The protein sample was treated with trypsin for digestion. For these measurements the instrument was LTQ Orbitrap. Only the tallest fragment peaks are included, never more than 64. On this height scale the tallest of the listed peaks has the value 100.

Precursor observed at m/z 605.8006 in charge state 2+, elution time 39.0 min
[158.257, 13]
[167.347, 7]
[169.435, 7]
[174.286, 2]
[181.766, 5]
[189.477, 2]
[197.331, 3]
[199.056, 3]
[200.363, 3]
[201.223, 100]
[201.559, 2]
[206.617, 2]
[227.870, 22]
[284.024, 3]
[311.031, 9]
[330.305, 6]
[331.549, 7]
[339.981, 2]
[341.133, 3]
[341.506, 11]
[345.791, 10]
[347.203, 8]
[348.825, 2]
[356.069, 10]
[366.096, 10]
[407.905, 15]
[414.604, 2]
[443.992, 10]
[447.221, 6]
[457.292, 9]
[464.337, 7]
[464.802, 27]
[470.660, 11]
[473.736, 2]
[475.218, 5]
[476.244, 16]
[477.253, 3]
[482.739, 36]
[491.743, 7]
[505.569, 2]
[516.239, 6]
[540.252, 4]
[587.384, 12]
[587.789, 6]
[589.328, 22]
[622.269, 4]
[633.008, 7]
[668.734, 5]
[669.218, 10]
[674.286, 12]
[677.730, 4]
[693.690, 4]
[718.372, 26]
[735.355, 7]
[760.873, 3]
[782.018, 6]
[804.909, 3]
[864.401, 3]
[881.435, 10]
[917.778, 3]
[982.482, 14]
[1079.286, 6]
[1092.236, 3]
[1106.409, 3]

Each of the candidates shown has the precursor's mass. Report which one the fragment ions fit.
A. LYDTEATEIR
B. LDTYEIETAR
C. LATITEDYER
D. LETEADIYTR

B. Number of matched b and y ions: 3 for A, 10 for B, 0 for C and 0 for D.

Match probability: 99%
Assigned peaks: 347.203 y(3)+ | 476.244 y(4)+ | 589.328 y(5)+ | 718.372 y(6)+ | 881.435 y(7)+ | 982.482 y(8)+ | 491.743 y(8)++ | 622.269 b(5)+ | 735.355 b(6)+ | 864.401 b(7)+ | 482.739 y(8)-H2O++ | 540.252 y(9)-H2O++ | 475.218 b(4)-H2O+